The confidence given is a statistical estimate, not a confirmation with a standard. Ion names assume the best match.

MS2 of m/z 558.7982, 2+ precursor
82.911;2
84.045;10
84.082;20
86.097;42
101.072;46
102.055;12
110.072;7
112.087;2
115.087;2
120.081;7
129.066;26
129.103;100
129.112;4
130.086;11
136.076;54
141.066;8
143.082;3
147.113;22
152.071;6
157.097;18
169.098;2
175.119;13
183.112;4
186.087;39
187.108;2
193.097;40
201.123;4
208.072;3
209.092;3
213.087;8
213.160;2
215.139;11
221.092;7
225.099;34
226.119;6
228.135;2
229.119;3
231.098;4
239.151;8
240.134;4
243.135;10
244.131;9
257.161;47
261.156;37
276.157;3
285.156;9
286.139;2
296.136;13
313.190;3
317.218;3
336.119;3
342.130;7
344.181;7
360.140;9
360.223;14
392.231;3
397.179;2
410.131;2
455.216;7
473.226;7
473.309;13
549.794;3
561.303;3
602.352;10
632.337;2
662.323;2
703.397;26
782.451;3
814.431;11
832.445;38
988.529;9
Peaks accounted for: 147.113 y1 +K, 261.156 y2 +N, 360.223 y3 +V, 473.309 y4 +L, 602.352 y5 +E, 703.397 y6 +T, 832.445 y7 +E, 988.529 y9 +GV, 129.066 b2 +GA, 186.087 b3 +G, 285.156 b4 +V, 129.103 y1-H2O, 130.086 y1-NH3, 244.131 y2-NH3, 814.431 y7-H2O, 101.072 a2, 257.161 a4, 549.794 precursor-H2O++, 228.135 AGV internal, 286.139 GVE internal, 342.130 ETE-H2O internal, 344.181 TEL internal, 360.140 ETE internal, 473.226 ETEL internal, 84.045 imm(E-H2O), 84.082 imm(K-NH3), 86.097 imm(L/I), 102.055 imm(E)
Candidate sequences:
1) GAGVETELVNK - 99%
Theoretical neutral mass: 1115.5823 Da
Precursor mass error: -0.4 ppm
Explained intensity: 64%
Bonds covered: 9 of 10
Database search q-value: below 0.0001
Taxon: Paracoccus denitrificans

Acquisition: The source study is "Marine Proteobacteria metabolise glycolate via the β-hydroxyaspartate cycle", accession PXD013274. The sample was sourced from Paracoccus denitrificans PD1222. Recorded for this sample: strain: PD1222; material: cells; time: mid-exponential phase; extract: SDS lysate, tryptic peptides (SP3). enzyme=trypsin. The instrument used was Q Exactive.